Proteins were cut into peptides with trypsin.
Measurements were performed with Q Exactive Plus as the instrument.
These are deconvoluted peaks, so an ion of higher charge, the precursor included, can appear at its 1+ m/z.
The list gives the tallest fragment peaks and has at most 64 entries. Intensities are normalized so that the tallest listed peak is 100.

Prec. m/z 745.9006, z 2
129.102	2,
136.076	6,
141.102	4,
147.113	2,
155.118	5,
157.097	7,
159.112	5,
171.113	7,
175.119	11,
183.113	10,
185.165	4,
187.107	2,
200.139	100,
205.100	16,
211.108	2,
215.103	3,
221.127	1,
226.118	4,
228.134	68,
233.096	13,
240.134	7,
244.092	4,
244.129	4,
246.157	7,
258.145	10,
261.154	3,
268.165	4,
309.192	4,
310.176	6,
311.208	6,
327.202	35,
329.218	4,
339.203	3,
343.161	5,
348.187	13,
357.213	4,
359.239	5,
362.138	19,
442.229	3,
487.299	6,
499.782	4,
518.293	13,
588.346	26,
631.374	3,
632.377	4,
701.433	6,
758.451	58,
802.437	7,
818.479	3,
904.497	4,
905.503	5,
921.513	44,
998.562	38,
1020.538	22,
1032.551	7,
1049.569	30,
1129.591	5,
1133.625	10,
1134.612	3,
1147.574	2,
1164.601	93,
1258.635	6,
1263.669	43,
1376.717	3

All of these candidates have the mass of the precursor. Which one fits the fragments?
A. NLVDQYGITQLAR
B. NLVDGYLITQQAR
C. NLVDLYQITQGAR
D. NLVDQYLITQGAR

Option A: NLVDQYGITQLAR.

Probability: 0.99
Ion assignments: y1 (175.12); y2 (246.16); y3 (359.24); y4 (487.30); y5 (588.35); y6 (701.43); y7 (758.45); y8 (921.51); y9 (1049.57); y10 (1164.60); y11 (1263.67); b2 (228.13); b3 (327.20); b4 (442.23); y8-NH3 (904.50); y9-NH3 (1032.55); y10-NH3 (1147.57); b2-NH3 (211.11); b3-H2O (309.19); b3-NH3 (310.18); a2 (200.14); int GI (171.11); int VD-CO (187.11); int VD (215.10); int DQ (244.09); int VDQ (343.16); imm. Y (136.08)